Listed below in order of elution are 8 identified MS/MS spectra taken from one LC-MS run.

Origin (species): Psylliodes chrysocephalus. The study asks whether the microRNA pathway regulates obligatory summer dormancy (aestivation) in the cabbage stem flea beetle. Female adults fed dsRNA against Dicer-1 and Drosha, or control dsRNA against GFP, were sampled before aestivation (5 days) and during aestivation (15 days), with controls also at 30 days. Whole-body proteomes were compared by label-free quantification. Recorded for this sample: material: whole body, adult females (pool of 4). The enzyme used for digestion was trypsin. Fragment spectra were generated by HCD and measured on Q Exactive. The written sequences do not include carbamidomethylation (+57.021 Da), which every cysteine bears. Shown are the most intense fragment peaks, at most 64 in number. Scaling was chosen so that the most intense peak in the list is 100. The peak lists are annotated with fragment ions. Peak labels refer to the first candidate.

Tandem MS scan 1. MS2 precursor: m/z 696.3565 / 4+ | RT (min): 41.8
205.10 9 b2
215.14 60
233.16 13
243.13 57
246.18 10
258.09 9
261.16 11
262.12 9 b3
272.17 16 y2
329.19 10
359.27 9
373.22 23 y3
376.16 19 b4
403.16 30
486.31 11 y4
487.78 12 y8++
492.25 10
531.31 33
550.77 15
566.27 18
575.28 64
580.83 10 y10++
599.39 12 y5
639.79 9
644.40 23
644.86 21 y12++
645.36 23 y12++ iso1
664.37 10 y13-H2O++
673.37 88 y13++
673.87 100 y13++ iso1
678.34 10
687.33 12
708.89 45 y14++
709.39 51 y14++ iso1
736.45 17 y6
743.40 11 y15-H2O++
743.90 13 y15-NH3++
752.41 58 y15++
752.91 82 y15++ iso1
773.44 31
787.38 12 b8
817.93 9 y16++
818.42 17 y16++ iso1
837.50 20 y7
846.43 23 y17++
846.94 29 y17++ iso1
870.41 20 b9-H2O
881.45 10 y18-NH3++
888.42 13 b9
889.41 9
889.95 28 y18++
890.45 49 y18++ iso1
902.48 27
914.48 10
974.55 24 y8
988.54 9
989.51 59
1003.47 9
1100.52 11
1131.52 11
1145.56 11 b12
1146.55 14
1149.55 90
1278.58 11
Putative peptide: FGGNPNSITISGMSAGGASVHTHLITPR at M+3
Probability correct: 99%

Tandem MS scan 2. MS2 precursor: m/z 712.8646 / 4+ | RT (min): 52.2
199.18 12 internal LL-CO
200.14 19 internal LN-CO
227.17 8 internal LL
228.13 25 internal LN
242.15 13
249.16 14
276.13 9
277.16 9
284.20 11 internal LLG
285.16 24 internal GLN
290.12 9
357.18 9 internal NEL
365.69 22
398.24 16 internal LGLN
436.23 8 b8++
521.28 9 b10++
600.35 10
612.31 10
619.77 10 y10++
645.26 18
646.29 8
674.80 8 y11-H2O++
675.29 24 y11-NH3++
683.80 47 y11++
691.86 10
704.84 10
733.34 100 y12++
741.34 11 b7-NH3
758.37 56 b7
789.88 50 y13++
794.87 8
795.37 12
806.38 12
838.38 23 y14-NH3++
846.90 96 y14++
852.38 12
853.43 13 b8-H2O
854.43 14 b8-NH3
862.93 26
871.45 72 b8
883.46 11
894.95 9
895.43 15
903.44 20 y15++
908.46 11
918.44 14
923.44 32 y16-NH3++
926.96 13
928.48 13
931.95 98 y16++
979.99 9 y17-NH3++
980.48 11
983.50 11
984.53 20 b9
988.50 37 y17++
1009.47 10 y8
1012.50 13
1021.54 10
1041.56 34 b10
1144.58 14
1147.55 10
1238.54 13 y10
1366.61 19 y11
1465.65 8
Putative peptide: GDTKNELLLGLNLVQNDEERNNGYK at M+2
Probability correct: 90%

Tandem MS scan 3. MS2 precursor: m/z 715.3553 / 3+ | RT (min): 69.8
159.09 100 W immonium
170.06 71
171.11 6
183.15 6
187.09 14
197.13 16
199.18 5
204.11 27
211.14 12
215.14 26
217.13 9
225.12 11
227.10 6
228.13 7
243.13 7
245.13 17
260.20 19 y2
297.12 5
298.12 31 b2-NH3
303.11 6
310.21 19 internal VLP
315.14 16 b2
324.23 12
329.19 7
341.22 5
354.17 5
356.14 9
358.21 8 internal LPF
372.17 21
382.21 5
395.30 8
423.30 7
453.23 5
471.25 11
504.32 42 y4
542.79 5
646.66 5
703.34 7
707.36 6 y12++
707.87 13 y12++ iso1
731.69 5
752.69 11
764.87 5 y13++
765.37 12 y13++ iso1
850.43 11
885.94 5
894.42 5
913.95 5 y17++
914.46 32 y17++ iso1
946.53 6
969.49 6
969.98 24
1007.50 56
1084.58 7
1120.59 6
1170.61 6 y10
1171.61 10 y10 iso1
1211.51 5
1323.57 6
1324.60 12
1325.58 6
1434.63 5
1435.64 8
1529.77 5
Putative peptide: WQGAGIDGWSHDDVLPFIK at M+3
Probability correct: 90%

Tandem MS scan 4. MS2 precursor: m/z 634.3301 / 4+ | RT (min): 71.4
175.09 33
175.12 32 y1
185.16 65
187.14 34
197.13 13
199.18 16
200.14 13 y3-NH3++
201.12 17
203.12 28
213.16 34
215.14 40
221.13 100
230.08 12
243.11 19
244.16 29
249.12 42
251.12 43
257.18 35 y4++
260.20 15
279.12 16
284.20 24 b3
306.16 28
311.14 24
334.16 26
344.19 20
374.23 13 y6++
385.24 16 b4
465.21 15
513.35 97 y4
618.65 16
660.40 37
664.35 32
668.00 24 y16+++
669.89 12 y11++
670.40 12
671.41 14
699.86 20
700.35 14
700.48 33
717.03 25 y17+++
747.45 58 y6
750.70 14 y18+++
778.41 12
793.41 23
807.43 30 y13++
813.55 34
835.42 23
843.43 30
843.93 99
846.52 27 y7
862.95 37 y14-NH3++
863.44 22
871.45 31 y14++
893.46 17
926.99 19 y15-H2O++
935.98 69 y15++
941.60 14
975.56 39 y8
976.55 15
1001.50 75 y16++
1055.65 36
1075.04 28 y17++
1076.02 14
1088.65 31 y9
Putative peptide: GILTFMEQCDHIIEVSFPIKR at M+1
Probability correct: 99%

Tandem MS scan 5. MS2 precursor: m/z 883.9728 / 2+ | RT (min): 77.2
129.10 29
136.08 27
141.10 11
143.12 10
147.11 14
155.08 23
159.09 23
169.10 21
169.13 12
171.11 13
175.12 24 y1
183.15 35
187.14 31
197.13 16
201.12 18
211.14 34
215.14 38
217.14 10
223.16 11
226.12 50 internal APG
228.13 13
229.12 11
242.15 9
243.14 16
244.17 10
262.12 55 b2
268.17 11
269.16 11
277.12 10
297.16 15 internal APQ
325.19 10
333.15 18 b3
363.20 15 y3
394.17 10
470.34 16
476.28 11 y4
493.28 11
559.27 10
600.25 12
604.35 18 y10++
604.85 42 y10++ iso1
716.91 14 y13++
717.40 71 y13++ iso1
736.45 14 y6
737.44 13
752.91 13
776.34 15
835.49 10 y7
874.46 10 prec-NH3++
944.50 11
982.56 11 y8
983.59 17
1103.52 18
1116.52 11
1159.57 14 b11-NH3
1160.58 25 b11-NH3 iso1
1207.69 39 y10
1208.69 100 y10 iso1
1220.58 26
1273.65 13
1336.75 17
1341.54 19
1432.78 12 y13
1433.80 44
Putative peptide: FNAPGAPQFVFLLSTR at M+2
Probability correct: 90%

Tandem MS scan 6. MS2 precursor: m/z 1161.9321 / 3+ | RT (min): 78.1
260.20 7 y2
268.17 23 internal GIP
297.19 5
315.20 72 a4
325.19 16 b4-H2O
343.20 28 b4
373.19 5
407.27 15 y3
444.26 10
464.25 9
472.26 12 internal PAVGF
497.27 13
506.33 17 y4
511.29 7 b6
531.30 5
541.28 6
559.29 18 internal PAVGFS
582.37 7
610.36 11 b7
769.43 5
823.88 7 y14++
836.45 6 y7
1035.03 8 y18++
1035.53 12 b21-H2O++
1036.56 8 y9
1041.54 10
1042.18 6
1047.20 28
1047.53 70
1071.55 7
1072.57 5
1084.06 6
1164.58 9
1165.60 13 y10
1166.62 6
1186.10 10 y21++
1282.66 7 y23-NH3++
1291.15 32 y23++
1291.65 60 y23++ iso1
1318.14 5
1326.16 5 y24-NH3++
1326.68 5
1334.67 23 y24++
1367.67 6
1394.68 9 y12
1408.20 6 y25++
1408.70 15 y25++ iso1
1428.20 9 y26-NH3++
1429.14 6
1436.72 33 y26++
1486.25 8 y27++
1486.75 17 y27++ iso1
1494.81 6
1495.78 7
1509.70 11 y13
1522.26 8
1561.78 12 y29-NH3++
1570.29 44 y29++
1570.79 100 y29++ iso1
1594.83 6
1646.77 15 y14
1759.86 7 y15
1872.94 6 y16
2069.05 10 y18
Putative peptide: TAGIPAVGFSPISNTPVLLHDNDESLNTDVFLK at M+2
Probability correct: 95%

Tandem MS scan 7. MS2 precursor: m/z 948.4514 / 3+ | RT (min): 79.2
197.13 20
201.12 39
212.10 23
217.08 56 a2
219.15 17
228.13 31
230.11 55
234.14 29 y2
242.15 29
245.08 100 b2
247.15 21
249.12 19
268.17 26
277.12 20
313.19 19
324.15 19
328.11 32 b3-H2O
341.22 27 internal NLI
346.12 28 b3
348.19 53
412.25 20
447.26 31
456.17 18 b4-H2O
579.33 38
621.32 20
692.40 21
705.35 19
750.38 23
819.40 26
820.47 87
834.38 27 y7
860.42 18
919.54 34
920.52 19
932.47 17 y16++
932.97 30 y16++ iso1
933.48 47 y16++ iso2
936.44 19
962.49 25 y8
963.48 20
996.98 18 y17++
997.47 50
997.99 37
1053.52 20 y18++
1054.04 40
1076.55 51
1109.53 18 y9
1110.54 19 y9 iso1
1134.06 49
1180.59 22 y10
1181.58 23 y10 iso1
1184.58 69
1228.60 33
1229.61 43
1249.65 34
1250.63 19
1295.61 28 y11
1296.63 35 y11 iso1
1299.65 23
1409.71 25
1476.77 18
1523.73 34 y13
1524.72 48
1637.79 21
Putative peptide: DETQTCLENLIDIDAFKNELDESK at M+3
Probability correct: 90%
Close rivals: DETQTCLEN(+0.98)LIDIDAFKNELDESK at M+2 (10%)
The extra dalton could be deamidation or an isotope peak.

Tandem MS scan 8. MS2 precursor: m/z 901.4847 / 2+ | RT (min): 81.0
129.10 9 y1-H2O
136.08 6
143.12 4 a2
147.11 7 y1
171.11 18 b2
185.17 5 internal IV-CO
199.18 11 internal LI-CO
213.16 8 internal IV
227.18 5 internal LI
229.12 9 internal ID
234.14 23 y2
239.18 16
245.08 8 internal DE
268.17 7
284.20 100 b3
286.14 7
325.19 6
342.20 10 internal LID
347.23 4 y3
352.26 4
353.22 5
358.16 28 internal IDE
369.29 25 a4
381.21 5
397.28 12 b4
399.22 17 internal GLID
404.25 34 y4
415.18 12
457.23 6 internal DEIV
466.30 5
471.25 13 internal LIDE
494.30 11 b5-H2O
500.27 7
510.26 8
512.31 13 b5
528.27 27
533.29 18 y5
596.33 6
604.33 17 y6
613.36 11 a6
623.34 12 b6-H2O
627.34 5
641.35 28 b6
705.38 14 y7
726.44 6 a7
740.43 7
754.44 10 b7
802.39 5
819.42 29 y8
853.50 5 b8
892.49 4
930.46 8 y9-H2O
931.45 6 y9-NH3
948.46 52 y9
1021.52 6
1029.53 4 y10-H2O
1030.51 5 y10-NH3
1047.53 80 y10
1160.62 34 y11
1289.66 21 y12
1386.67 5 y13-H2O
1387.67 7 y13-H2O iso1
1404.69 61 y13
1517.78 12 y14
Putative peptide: LGLIDEIVENTAEGLSK at M+1
Probability correct: 99%